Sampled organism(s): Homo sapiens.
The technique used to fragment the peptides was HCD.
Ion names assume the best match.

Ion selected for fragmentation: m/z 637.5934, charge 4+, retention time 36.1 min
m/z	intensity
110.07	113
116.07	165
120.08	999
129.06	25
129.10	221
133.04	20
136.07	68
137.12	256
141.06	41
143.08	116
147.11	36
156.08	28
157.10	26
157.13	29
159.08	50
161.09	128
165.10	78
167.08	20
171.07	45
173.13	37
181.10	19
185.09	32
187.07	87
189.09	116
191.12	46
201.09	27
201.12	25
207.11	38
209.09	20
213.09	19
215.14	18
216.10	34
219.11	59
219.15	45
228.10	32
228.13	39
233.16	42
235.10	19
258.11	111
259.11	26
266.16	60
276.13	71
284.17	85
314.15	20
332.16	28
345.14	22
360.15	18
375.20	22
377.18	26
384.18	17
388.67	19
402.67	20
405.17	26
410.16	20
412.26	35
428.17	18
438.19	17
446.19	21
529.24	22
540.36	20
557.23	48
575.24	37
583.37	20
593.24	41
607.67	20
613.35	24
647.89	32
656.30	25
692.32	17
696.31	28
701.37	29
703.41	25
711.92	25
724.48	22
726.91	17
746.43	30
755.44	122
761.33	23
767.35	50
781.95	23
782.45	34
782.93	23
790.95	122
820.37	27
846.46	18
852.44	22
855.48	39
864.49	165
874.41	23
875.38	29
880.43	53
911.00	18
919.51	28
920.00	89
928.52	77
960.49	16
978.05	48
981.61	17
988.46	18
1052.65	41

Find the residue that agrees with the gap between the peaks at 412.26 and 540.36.
Gap: 128.10 | Match: lysine (K) | Residue mass: 128.09

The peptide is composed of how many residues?
A total of 23 residues.

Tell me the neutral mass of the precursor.
From (m/z − 1.00728) × 4 we get 2546.344 Da.

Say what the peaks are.
y1 +K 147.11
y2 +H 284.17
y3 +K 412.26
y4 +K 540.36
y6 +AL 724.48
y8 +EK 981.61
y9 +A 1052.65
y10++ +I 583.37
y11++ +E 647.89
y12++ +Q 711.92
y13++ +S 755.44
y14++ +A 790.95
y15++ +F 864.49
y16++ +Q 928.52
y17++ +V 978.05
b2 +ST 189.09
b5 +GEA 446.19
b7 +FV 692.32
b8 +Q 820.37
y1-H2O 129.10
y2-H2O 266.16
y12-NH3++ 703.41
y13-H2O++ 746.43
y14-H2O++ 781.95
y15-H2O++ 855.48
y16-H2O++ 919.51
y16-NH3++ 920.00
b2-H2O 171.07
b3-H2O 228.10
b5-H2O 428.17
b6-H2O 575.24
a2 161.09
int(TG-H2O) 141.06
int(TG) 159.08
int(GE) 187.07
int(AF-CO) 191.12
int(EA) 201.09
int(SQ) 216.10
int(AF) 219.11
int(VQ) 228.13
int(QE) 258.11
int(QF) 276.13
int(SQE) 345.14
int(FVQ) 375.20
int(GEAF) 405.17
immonium H 110.07
immonium F 120.08
y14-H2O++ M+1 782.45

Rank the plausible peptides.
STGEAFVQFASQEIAEKALKKHK - near certain, 99%